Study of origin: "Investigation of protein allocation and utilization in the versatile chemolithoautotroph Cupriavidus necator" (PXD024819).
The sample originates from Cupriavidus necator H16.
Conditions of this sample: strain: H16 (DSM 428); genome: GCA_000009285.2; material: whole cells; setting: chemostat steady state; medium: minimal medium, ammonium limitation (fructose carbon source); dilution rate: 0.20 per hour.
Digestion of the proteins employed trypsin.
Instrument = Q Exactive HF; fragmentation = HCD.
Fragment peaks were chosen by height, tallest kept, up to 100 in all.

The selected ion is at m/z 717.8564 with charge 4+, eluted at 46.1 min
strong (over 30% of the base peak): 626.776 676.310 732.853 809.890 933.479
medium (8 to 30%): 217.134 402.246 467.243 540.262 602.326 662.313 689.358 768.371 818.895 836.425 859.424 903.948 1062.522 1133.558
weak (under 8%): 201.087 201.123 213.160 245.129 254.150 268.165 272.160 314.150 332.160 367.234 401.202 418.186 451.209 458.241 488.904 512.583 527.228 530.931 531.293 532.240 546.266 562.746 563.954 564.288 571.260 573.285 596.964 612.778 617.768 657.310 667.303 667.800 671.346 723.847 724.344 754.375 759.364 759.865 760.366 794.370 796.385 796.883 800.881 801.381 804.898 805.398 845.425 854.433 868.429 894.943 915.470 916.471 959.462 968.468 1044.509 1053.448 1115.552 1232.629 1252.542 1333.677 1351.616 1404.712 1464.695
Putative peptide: WRDGAAHSGDAQVLATVAEPFSAEGGLR
Confidence: very strong, 99%
Alternative assignments: nothing close
Formula: C124H190N38O41; Calculated mass: 2867.3951 Da; Cleavages seen: 17 of 27; Protein's organism: Cupriavidus necator; Order not shown by the fragments: W1-A6, S8-D10, G25-R28
Ion assignments:
201.087,internal AE
201.123,internal TV
213.160,internal VL
217.134,internal PF-CO
245.129,internal PF
254.150,internal ATV-H2O
272.160,internal ATV
314.150,internal PFS-H2O
332.160,internal PFS
401.202,internal TVAE
402.246,y4
418.186,b12^3
451.209,b13^3
458.241,y9-H2O^2
467.243,y9^2
488.904,b14^3
512.583,b15^3
527.228,b10^2
531.293,y5
532.240,internal PFSAE
546.266,b16^3
562.746,b11^2
602.326,y6
617.768,b12-H2O^2
626.776,b12^2
657.310,b6
667.303,b13-H2O^2
667.800,b13-NH3^2
671.346,y7-H2O
676.310,b13^2
689.358,y7
723.847,b14-H2O^2
724.344,b14-NH3^2
732.853,b14^2
759.364,b15-H2O^2
759.865,b15-NH3^2
760.366,b15-NH3^2 iso1
768.371,b15^2
794.370,b7
809.890,b16-H2O^2
818.895,b16^2
836.425,y8
859.424,b17-H2O^2
868.429,b17^2
894.943,b18-H2O^2
903.948,b18^2
915.470,y9-H2O
916.471,y9-H2O iso1
933.479,y9
959.462,b19-H2O^2
968.468,b19^2
1044.509,y10-H2O
1053.448,b10
1062.522,y10
1115.552,y11-H2O
1133.558,y11
1232.629,y12
1252.542,b12
1333.677,y13
1351.616,b13
1404.712,y14
1464.695,b14